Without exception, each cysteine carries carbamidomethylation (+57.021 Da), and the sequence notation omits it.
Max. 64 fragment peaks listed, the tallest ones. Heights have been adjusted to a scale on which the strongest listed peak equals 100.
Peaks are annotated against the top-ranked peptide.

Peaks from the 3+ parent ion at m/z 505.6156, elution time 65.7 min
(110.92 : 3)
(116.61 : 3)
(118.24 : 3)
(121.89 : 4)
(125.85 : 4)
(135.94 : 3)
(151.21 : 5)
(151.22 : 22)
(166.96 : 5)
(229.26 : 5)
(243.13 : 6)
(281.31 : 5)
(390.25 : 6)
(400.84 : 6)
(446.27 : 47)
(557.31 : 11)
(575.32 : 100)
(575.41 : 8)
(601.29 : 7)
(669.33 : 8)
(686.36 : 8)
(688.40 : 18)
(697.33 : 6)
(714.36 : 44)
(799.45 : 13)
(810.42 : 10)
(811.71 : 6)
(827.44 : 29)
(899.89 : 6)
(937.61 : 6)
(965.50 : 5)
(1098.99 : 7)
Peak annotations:
575.32: y(5)
446.27: y(4)
714.36: b(7)
827.44: b(8)
688.40: y(6)
799.45: a(8)
557.31: y(5)-H2O
810.42: b(8)-NH3
686.36: a(7)
697.33: b(7)-NH3
Match: IPQGFGNLLEGLTR 90%
Formula: C68H111N19O20
Error: -0.2 ppm
Explained intensity: 68%
Cleavages seen: 4 of 13
Taxon: Homo sapiens
Order not fixed by the main ion series: I1-N7, G11-R14

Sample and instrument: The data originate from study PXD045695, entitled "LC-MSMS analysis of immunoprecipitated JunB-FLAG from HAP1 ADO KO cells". Sample source (organism): Homo sapiens. The study asks whether N-terminal cysteine proteins are acetylated by NatA or oxidised by the oxygen-sensing enzyme ADO. Here, FLAG-tagged JunB was immunoprecipitated from ADO knockout HAP1 cells treated with control siRNA or siRNA against NAA10 or NAA20, with two biological replicates each. The JunB N-terminal acetylation status was then determined by LC-MS/MS. Recorded for this sample: strain: HAP1; material: cells; genotype: ADO knockout, transfected with JUNB-FLAG plasmid; health: chronic myelogenous leukemia derived cell line; treatment: non-targeting control siRNA; dose: 25 nM siRNA; medium: IMDM; extract: JUNB-FLAG immunoprecipitation (Flag-Trap), Arg-C digest. Mass spectrometer: Orbitrap Eclipse. Fragmentation method: HCD.